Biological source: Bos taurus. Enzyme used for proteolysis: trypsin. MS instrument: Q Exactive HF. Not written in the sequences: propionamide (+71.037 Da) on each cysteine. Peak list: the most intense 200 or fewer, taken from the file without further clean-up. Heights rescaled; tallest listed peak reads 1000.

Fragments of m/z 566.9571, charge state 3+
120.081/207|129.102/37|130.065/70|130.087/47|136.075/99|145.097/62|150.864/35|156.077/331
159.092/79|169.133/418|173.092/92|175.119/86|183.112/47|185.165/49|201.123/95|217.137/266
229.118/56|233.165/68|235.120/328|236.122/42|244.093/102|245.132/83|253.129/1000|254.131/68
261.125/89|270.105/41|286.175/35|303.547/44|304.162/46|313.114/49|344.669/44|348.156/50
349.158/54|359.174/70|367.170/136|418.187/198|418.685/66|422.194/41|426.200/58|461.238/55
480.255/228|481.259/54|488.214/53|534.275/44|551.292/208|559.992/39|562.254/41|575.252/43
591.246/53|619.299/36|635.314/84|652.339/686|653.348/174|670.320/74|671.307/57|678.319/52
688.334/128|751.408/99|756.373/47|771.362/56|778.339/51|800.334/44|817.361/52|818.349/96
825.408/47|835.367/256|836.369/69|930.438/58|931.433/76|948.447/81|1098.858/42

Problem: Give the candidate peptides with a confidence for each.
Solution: LMNESLM(ox)LVTALNPH (prob. 99%)

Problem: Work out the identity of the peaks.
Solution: 145.10 is internal TA-CO, 156.08 is y1, 173.09 is internal TA, 183.11 is internal SL-H2O, 201.12 is internal SL, 217.14 is a2, 235.12 is y2-H2O, 236.12 is y2-H2O 13C, 244.09 is internal NE, 245.13 is b2, 253.13 is y2, 254.13 is y2 13C, 261.13 is internal LM(ox), 286.18 is internal TAL, 348.16 is internal SLM(ox), 359.17 is b3, 367.17 is y3, 461.24 is internal SLM(ox)L, 480.26 is y4, 481.26 is y4 13C, 488.21 is b4, 551.29 is y5, 575.25 is b5, 635.31 is y6-NH3, 652.34 is y6, 653.35 is y6 13C, 670.32 is b6-H2O, 671.31 is b6-NH3, 688.33 is b6, 751.41 is y7, 817.36 is b7-H2O, 835.37 is b7, 836.37 is b7 13C, 930.44 is b8-H2O, 948.45 is b8

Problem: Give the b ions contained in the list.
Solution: b2, b3, b4, b5, b6, b7 and b8.

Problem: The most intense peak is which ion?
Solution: m/z 253.129 is identified as y2, representing the last 2 residues (PH), charge 1+.